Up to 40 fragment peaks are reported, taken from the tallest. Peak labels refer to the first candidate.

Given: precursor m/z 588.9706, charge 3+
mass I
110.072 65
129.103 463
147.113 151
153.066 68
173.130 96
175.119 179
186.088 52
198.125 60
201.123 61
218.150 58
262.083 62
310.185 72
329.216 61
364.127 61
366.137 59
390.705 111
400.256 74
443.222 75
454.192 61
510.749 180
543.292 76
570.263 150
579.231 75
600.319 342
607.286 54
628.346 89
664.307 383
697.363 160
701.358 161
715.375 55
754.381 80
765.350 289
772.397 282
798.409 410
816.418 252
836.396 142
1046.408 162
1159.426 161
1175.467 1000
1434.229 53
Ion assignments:
147.113: y1 +K
218.150: y2 +A
607.286: y6
664.307: y7 +G
765.350: y8 +T
836.396: y9 +A
329.216: b3 +KSI
400.256: b4 +A
628.346: b7 +GGN
715.375: b8 +S
816.418: b9 +T
129.103: y1-H2O
201.123: y2-NH3
543.292: y6-CH4SO
701.358: y8-CH4SO
772.397: y9-CH4SO
198.125: b2-H2O
697.363: b8-H2O
798.409: b9-H2O
186.088: internal AGG
Candidates, best first:
1) KSIAGGNSTLATGGM[+15.9949]NAAK (99%)
Monoisotopic mass: 1763.8836 Da
Precursor mass error: +3.6 ppm
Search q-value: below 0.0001
Measured neutral mass: 1763.890 Da

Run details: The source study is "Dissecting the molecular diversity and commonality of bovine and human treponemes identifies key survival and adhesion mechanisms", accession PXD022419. Conditions of this sample: material: cell pellet. The proteins had been digested by trypsin. The spectra were recorded on Q Exactive.